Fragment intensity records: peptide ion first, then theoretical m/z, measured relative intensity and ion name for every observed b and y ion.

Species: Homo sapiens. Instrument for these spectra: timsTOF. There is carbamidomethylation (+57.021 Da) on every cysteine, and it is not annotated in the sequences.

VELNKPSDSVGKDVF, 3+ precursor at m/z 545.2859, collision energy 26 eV
Mz: 229.118, I: 64.0, ion: b2
Mz: 442.230, I: 38.7, ion: b8^2+
Mz: 456.245, I: 23.0, ion: b4
Mz: 525.759, I: 37.8, ion: y10^2+
Mz: 565.298, I: 72.1, ion: y5
Mz: 589.806, I: 44.6, ion: y11^2+
Mz: 646.828, I: 46.4, ion: y12^2+
Mz: 664.366, I: 36.5, ion: y6
Mz: 685.352, I: 43.7, ion: b13^2+
Mz: 703.370, I: 70.3, ion: y13^2+
Mz: 734.886, I: 40.6, ion: b14^2+
Mz: 751.398, I: 46.4, ion: y7
Mz: 767.891, I: 100.0, ion: y14^2+
Mz: 883.452, I: 22.1, ion: b8
Mz: 953.457, I: 37.8, ion: y9
Mz: 970.484, I: 66.7, ion: b9
Mz: 1050.510, I: 15.3, ion: y10
Mz: 1178.605, I: 19.4, ion: y11

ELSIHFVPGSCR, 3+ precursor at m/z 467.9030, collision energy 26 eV
Mz: 288.632, I: 73.5, ion: y5^2+
Mz: 335.150, I: 34.0, ion: y2
Mz: 422.182, I: 19.6, ion: y3
Mz: 479.203, I: 31.3, ion: y4
Mz: 480.229, I: 39.5, ion: y8^2+
Mz: 576.256, I: 100.0, ion: y5
Mz: 580.287, I: 33.7, ion: y10^2+
Mz: 580.309, I: 22.3, ion: b5
Mz: 636.830, I: 28.6, ion: y11^2+
Mz: 675.324, I: 22.3, ion: y6
Mz: 727.377, I: 13.3, ion: b6
Mz: 822.393, I: 23.8, ion: y7
Mz: 826.446, I: 15.7, ion: b7

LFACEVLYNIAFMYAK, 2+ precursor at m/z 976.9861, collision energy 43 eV
Mz: 332.197, I: 79.6, ion: b3
Mz: 381.213, I: 38.2, ion: y3
Mz: 492.228, I: 48.0, ion: b4
Mz: 512.254, I: 67.1, ion: y4
Mz: 621.270, I: 80.9, ion: b5
Mz: 659.322, I: 75.6, ion: y5
Mz: 720.339, I: 75.0, ion: b6
Mz: 730.359, I: 39.5, ion: y6
Mz: 833.423, I: 47.4, ion: b7
Mz: 843.443, I: 27.6, ion: y7
Mz: 957.486, I: 75.6, ion: y8
Mz: 996.486, I: 26.3, ion: b8
Mz: 1120.550, I: 43.4, ion: y9
Mz: 1223.613, I: 47.4, ion: b10
Mz: 1233.634, I: 100.0, ion: y10
Mz: 1294.650, I: 39.5, ion: b11
Mz: 1332.702, I: 30.9, ion: y11
Mz: 1572.759, I: 37.5, ion: b13

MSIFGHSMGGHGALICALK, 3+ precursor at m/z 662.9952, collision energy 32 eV
Mz: 331.234, I: 39.5, ion: y3
Mz: 491.265, I: 58.8, ion: y4
Mz: 536.254, I: 56.3, ion: b5
Mz: 548.800, I: 73.9, ion: y11^2+
Mz: 571.747, I: 52.1, ion: b11^2+
Mz: 600.258, I: 100.0, ion: b12^2+
Mz: 604.349, I: 37.8, ion: y5
Mz: 614.320, I: 79.0, ion: y12^2+
Mz: 657.836, I: 59.7, ion: y13^2+
Mz: 692.318, I: 58.0, ion: b14^2+
Mz: 717.433, I: 59.7, ion: y6
Mz: 726.366, I: 100.0, ion: y14^2+
Mz: 754.877, I: 84.9, ion: y15^2+
Mz: 788.470, I: 37.8, ion: y7
Mz: 828.411, I: 74.8, ion: y16^2+
Mz: 828.876, I: 73.1, ion: b16^2+
Mz: 845.491, I: 58.0, ion: y8
Mz: 884.953, I: 56.3, ion: y17^2+
Mz: 891.385, I: 54.6, ion: b8
Mz: 928.469, I: 59.7, ion: y18^2+
Mz: 1005.428, I: 37.0, ion: b10
Mz: 1096.593, I: 73.1, ion: y11
Mz: 1314.666, I: 37.0, ion: y13

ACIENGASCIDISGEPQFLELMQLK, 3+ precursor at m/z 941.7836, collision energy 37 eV
Mz: 519.296, I: 48.9, ion: y4
Mz: 623.847, I: 93.4, ion: y10^2+
Mz: 716.303, I: 36.5, ion: b7
Mz: 760.395, I: 100.0, ion: y13^2+
Mz: 761.423, I: 60.6, ion: y6
Mz: 816.937, I: 51.8, ion: y14^2+
Mz: 874.507, I: 56.2, ion: y7
Mz: 1021.575, I: 35.0, ion: y8
Mz: 1149.634, I: 22.6, ion: y9
Mz: 1191.477, I: 38.0, ion: b11
Mz: 1246.686, I: 51.1, ion: y10
Mz: 1296.638, I: 52.5, ion: y23^2+
Mz: 1304.561, I: 70.1, ion: b12

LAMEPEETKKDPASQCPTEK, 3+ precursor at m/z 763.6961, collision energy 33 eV
Mz: 445.212, I: 55.3, ion: b4
Mz: 509.237, I: 67.5, ion: y9^2+
Mz: 542.264, I: 100.0, ion: b5
Mz: 636.811, I: 32.5, ion: b11^2+
Mz: 762.345, I: 22.8, ion: y6
Mz: 764.372, I: 93.5, ion: b14^2+
Mz: 828.401, I: 45.5, ion: b15^2+
Mz: 849.377, I: 40.6, ion: y7
Mz: 901.397, I: 48.8, ion: b8
Mz: 922.938, I: 42.3, ion: y16^2+
Mz: 987.460, I: 42.3, ion: y17^2+
Mz: 1007.466, I: 31.7, ion: b18^2+
Mz: 1017.467, I: 73.2, ion: y9
Mz: 1052.980, I: 50.4, ion: y18^2+
Mz: 1088.498, I: 31.7, ion: y19^2+
Mz: 1132.494, I: 58.5, ion: y10
Mz: 1272.614, I: 52.1, ion: b11

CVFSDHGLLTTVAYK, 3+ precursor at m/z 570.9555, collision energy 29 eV
Mz: 310.176, I: 31.2, ion: y2
Mz: 402.161, I: 18.1, ion: b7^2+
Mz: 407.175, I: 18.8, ion: b3
Mz: 458.703, I: 64.9, ion: b8^2+
Mz: 551.816, I: 57.1, ion: y10^2+
Mz: 609.234, I: 30.5, ion: b5
Mz: 609.330, I: 25.9, ion: y11^2+
Mz: 652.846, I: 42.9, ion: y12^2+
Mz: 682.377, I: 18.1, ion: y6
Mz: 726.380, I: 100.0, ion: y13^2+
Mz: 775.914, I: 25.9, ion: y14^2+
Mz: 795.461, I: 38.6, ion: y7
Mz: 908.545, I: 13.5, ion: y8
Mz: 916.398, I: 19.9, ion: b8
Mz: 965.567, I: 13.1, ion: y9
Mz: 1029.482, I: 29.1, ion: b9
Mz: 1102.625, I: 23.4, ion: y10

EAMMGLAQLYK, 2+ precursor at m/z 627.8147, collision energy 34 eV
Mz: 310.176, I: 46.0, ion: y2
Mz: 332.127, I: 21.3, ion: b3
Mz: 423.260, I: 41.8, ion: y3
Mz: 463.168, I: 24.4, ion: b4
Mz: 520.189, I: 9.7, ion: b5
Mz: 551.319, I: 60.2, ion: y4
Mz: 622.356, I: 33.2, ion: y5
Mz: 704.311, I: 13.4, ion: b7
Mz: 735.440, I: 26.1, ion: y6
Mz: 792.461, I: 100.0, ion: y7
Mz: 832.369, I: 15.9, ion: b8
Mz: 923.502, I: 51.4, ion: y8
Mz: 1054.542, I: 11.9, ion: y9

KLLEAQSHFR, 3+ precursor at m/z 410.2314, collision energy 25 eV
Mz: 230.127, I: 41.2, ion: y3^2+
Mz: 242.186, I: 30.3, ion: b2
Mz: 273.643, I: 87.3, ion: y4^2+
Mz: 322.187, I: 64.3, ion: y2
Mz: 373.191, I: 61.8, ion: y6^2+
Mz: 437.712, I: 52.1, ion: y7^2+
Mz: 459.246, I: 100.0, ion: y3
Mz: 494.254, I: 71.5, ion: y8^2+
Mz: 546.278, I: 95.2, ion: y4
Mz: 550.796, I: 49.1, ion: y9^2+
Mz: 555.350, I: 40.6, ion: b5
Mz: 674.337, I: 59.4, ion: y5
Mz: 745.374, I: 90.3, ion: y6
Mz: 770.441, I: 22.4, ion: b7
Mz: 874.417, I: 52.7, ion: y7
Mz: 987.501, I: 35.2, ion: y8